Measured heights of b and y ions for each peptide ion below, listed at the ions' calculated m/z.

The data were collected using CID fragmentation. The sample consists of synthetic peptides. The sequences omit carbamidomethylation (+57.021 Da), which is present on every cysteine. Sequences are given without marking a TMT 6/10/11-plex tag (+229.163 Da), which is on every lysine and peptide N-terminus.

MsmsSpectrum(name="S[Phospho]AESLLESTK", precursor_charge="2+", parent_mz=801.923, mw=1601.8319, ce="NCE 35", mz=[376.28, 397.17, 403.74, 460.29, 468.21, 477.32, 564.36, 568.32, 597.25, 603.84, 684.28, 693.40, 806.48, 910.45, 919.57, 1006.60, 1039.49, 1126.52, 1135.64, 1206.68, 1227.57], ab=[69, 24, 2, 6, 4, 30, 100, 7, 43, 4, 9, 70, 29, 35, 38, 74, 44, 4, 24, 54, 11], ion=["y1", "b1", "y5++", "y6++", "b2", "y2", "y3", "y8++", "b3", "y9++", "b4", "y4", "y5", "b6", "y6", "y7", "b7", "b8", "y8", "y9", "b9"])

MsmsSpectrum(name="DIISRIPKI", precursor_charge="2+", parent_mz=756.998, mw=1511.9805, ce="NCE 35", mz=[345.20, 458.28, 489.36, 571.37, 584.90, 586.41, 658.40, 691.45, 699.50, 814.50, 855.60, 927.58, 942.63, 1055.71, 1168.80], ab=[8, 7, 2, 5, 100, 33, 2, 38, 12, 10, 1, 6, 5, 5, 5], ion=["b1", "b2", "y2", "b3", "y8++", "y3", "b4", "b8++", "y4", "b5", "y5", "b6", "y6", "y7", "y8"])

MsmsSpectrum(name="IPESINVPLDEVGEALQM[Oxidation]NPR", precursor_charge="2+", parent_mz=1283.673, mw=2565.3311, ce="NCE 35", mz=[569.35, 656.38, 769.47, 774.39, 845.43, 883.51, 982.58, 999.50, 1031.49, 1112.55, 1130.56, 1192.71, 1259.60, 1307.74, 1374.63, 1436.78, 1535.85, 1584.77, 1683.84, 1721.92, 1797.88, 1998.00], ab=[14, 5, 14, 5, 14, 43, 76, 5, 14, 38, 10, 10, 52, 38, 5, 10, 10, 100, 10, 14, 19, 10], ion=["b3", "b4", "b5", "y6", "y7", "b6", "b7", "y18++", "y9", "y20++", "y10", "b9", "y11", "b10", "y12", "b11", "b12", "y14", "y15", "b14", "y16", "y18"])

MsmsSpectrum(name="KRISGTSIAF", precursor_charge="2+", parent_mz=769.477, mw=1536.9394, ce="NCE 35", mz=[500.84, 538.29, 551.36, 587.43, 595.31, 651.42, 682.34, 686.94, 743.53, 856.61, 943.65, 951.53, 1000.67, 1101.71, 1188.75, 1301.83], ab=[5, 2, 12, 8, 70, 73, 6, 100, 6, 2, 1, 6, 1, 1, 3, 3], ion=["b5++", "y5", "b6++", "b1", "y6", "b8++", "y7", "b9++", "b2", "b3", "b4", "y9", "b5", "b6", "b7", "b8"])

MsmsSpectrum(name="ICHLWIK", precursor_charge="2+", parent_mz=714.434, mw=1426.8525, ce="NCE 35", mz=[343.25, 376.28, 377.22, 470.26, 489.36, 503.28, 526.80, 543.31, 640.34, 675.44, 753.43, 788.52, 925.58, 939.51, 1052.59, 1085.61], ab=[23, 60, 9, 2, 50, 27, 2, 9, 52, 100, 56, 44, 30, 45, 39, 50], ion=["b1", "y1", "b4++", "b5++", "y2", "b2", "b6++", "y6++", "b3", "y3", "b4", "y4", "y5", "b5", "b6", "y6"])

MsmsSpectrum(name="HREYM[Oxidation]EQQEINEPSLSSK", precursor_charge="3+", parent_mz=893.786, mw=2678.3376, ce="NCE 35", mz=[326.69, 367.23, 376.28, 424.26, 463.31, 523.33, 546.26, 550.34, 610.29, 652.37, 663.42, 674.32, 730.89, 738.84, 750.46, 794.92, 795.38, 815.44, 847.51, 852.40, 916.93, 976.55, 1008.97, 1014.49, 1065.51, 1090.59, 1091.51, 1109.03, 1152.54, 1157.07, 1203.68, 1219.57, 1332.72, 1476.67], ab=[2, 5, 7, 5, 5, 2, 2, 16, 5, 2, 7, 9, 2, 21, 9, 5, 30, 5, 100, 33, 74, 12, 5, 2, 9, 26, 9, 5, 5, 2, 7, 5, 5, 2], ion=["b3++", "b1", "y1", "y6++", "y2", "b2", "b6++", "y3", "b7++", "b3", "y4", "b8++", "y11++", "b9++", "y5", "y12++", "b10++", "b4", "y6", "b11++", "b12++", "y7", "b14++", "y15++", "b15++", "y8", "b6", "b16++", "b17++", "y17++", "y9", "b7", "y10", "b9"])

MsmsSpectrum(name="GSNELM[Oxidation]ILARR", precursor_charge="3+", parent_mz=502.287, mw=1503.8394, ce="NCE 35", mz=[444.78, 617.31, 665.87, 730.39], ab=[75, 100, 50, 25], ion=["y7++", "b4", "b10++", "b5"])

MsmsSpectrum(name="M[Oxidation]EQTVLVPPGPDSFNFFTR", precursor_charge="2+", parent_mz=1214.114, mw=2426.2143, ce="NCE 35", mz=[570.30, 735.35, 834.42, 918.45, 947.51, 1046.58, 1130.53, 1187.55, 1284.60, 1381.65, 1480.72, 1593.81, 1692.87, 1793.92], ab=[1, 2, 8, 12, 20, 61, 1, 9, 4, 100, 6, 5, 1, 1], ion=["y4", "b4", "b5", "y7", "b6", "b7", "y9", "y10", "y11", "y12", "y13", "y14", "y15", "y16"])

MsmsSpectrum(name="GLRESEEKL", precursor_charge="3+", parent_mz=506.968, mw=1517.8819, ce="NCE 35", mz=[278.69, 287.19, 343.21, 386.73, 400.28, 417.74, 451.25, 489.36, 515.77, 616.86, 618.40, 685.42, 747.45, 834.48, 963.52], ab=[30, 10, 25, 25, 20, 10, 95, 100, 45, 25, 80, 55, 20, 25, 15], ion=["b3++", "b1", "b4++", "b5++", "b2", "y5++", "b6++", "y2", "b7++", "y8++", "y3", "b4", "y4", "y5", "y6"])